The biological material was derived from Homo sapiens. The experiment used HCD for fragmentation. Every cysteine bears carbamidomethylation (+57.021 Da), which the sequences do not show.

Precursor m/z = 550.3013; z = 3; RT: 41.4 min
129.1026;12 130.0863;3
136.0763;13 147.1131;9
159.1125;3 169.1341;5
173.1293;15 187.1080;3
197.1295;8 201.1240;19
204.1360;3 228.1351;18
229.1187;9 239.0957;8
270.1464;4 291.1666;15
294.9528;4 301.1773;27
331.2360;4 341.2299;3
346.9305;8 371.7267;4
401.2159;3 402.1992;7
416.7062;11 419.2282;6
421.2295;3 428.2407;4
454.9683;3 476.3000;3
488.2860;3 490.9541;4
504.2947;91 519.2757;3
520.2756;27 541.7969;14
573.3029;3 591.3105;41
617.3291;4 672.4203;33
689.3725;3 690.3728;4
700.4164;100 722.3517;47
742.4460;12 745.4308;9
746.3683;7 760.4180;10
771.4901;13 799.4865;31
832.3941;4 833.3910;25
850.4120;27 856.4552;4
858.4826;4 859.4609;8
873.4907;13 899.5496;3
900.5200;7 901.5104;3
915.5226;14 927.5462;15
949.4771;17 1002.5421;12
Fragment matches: y1 (147.1131), y2 (204.1360), y3 (291.1666), y4 (419.2282), y5 (520.2756), y6 (591.3105), y7 (722.3517), y8 (850.4120), y9 (949.4771), y11++ (573.3029), b3 (341.2299), b4 (504.2947), b5++ (301.1773), b6 (700.4164), b7 (799.4865), b8 (927.5462), y1-H2O (129.1026), y1-NH3 (130.0863), y2-NH3 (187.1080), y4-H2O (401.2159), y4-NH3 (402.1992), y8-H2O (832.3941), y8-NH3 (833.3910), y8-H2O++ (416.7062), a4 (476.3000), a6 (672.4203), a7 (771.4901), a8 (899.5496), internal-PV-CO (169.1341), internal-PV (197.1295), internal-VQ (228.1351), immonium Y (136.0763)
Possible sequences:
1. RIAYPVVQMATQSGK (confidence 0.99)
Elemental formula: C72H121N21O21S
Calculated mass: 1647.8767 Da
Precursor error: +3.3 ppm
Bond coverage: 12 of 14
Taxon: Homo sapiens
Precursor neutral mass: 1647.882 Da
Order not shown by the fragments: R1-A3